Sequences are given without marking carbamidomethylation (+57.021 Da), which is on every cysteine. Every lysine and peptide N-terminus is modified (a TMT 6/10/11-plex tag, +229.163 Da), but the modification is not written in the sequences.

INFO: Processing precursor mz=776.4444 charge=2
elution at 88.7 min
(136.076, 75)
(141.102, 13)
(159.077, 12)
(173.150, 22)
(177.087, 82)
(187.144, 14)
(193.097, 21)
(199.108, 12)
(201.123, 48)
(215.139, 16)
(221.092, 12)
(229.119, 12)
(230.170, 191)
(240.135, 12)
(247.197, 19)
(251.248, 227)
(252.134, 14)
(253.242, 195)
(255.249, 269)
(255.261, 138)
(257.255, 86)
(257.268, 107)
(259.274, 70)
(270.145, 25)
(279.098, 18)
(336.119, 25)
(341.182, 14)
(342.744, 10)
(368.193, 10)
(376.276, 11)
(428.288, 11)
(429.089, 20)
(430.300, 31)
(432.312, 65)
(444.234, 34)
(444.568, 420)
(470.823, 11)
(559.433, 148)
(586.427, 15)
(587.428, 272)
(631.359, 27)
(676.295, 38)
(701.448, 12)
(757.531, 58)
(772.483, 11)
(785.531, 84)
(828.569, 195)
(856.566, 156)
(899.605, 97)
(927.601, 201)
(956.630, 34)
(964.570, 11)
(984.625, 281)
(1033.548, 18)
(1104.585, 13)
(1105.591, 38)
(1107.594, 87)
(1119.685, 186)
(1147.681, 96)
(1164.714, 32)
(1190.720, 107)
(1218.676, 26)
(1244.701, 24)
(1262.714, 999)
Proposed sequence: KPTAAGYDITG
Match probability: 99%
Mods: only the fixed ones
Calculated mass: 1550.8710 Da
Precursor mass error: +2.1 ppm
Protein match: Claudin 2 (A0A3Q2FED5)
Location: 259-269
Species: Cyprinodon variegatus
Termini: one end was not made by the enzyme
Assignments:
y2 177.087
b1 587.428
b3 785.531
b4 856.566
b5 927.601
b6 984.625
b7 1147.681
b8 1262.714
y2-H2O 159.077
b8-H2O 1244.701
a1 559.433
a3 757.531
a4 828.569
a5 899.605
a6 956.630
a7 1119.685
int IT-CO 187.144
int GY-CO 193.097
int PT 199.108
int DI-CO 201.123
int IT 215.139
int GY 221.092
int DI 229.119
int PTA-H2O 252.134
int PTA 270.145
int YD 279.098
int GYD 336.119
int PTAA 341.182
imm. Y 136.076
intact tag 230.170

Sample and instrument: The material is from Cyprinodon variegatus. Recorded for this sample: run type: fraction series; material: liver; sex: male; TMT mix: 5 ethinyl estradiol 100 ng/L pools and 5 solvent control (DMSO) pools; time: 7 days exposure. Proteolysis: trypsin. The measurements were made on LTQ Orbitrap Elite.